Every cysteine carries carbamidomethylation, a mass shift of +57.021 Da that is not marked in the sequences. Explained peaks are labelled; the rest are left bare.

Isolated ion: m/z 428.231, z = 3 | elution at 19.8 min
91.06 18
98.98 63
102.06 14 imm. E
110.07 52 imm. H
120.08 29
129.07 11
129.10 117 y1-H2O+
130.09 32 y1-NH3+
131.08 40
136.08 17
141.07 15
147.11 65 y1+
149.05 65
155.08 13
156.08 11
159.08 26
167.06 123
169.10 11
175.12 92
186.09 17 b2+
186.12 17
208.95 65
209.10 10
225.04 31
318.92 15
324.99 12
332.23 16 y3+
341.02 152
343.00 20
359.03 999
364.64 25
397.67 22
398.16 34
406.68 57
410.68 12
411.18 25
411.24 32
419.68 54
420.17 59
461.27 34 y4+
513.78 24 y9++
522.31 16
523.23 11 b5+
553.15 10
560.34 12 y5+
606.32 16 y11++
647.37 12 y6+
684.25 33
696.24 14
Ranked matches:
  ANAHELSVEGKK: highly likely, 90%
Elemental formula: C54H91N17O19
Theoretical neutral mass: 1281.6677 Da
Matched intensity: 16%
Bond coverage: 9 of 11
Neutral mass: 1281.671 Da
Order not fixed by the main ion series: H4-E5, G10-K11

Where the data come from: The sample derives from Ectocarpus siliculosus. Sample conditions: strain: Ec32; material: histones from isolated nuclei; extract: acid-extracted histones, SDS-PAGE gel band, protease digest. Cleavage enzyme: trypsin. Fragmentation was carried out by HCD, with Q Exactive HF-X as the instrument.